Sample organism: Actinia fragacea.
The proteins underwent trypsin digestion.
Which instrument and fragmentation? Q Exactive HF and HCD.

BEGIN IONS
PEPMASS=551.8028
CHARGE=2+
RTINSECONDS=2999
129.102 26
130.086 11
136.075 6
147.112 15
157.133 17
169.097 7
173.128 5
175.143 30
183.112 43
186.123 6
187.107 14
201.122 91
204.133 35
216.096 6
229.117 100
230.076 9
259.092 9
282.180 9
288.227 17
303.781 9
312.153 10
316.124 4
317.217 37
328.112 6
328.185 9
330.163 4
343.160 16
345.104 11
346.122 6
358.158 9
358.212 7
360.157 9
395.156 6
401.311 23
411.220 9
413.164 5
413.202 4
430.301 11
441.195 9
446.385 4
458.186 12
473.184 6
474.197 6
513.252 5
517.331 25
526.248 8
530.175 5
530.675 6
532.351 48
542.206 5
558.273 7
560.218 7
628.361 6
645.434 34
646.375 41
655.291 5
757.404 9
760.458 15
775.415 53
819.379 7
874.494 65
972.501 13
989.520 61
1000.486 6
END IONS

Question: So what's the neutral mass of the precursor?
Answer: 1101.591 Da, from (m/z − 1.00728) × 2.

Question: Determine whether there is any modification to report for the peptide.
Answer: The answer is no.

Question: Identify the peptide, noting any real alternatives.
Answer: LDVEESLLGK
Confidence in the match: almost certain
Next best: none close

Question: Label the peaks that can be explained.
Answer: 229.12 (b2), 201.12 (a2), 874.49 (y8), 989.52 (y9), 775.42 (y7), 646.38 (y6), 317.22 (y3), 204.13 (y2), 129.10 (y1-H2O), 517.33 (y5), 147.11 (y1), 187.11 (y2-NH3), 130.09 (y1-NH3), 430.30 (y4), 312.15 (internal-ESL-H2O), 259.09 (internal-EE), 328.19 (b3), 757.40 (y7-H2O), 358.16 (internal-VEE), 186.12 (y2-H2O), 346.12 (internal-EES), 328.11 (internal-EES-H2O), 628.36 (y6-H2O), 473.18 (internal-DVEE), 655.29 (b6-H2O), 330.16 (internal-ESL)

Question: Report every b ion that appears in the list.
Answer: b2 and b3.

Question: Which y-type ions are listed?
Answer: y1, y2, y3, y4, y5, y6, y7, y8 and y9.

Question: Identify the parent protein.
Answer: Calbindin-32-like isoform X1 (LOC116306424, A0A6P8J2P9, Actinia tenebrosa), residues 85 to 94.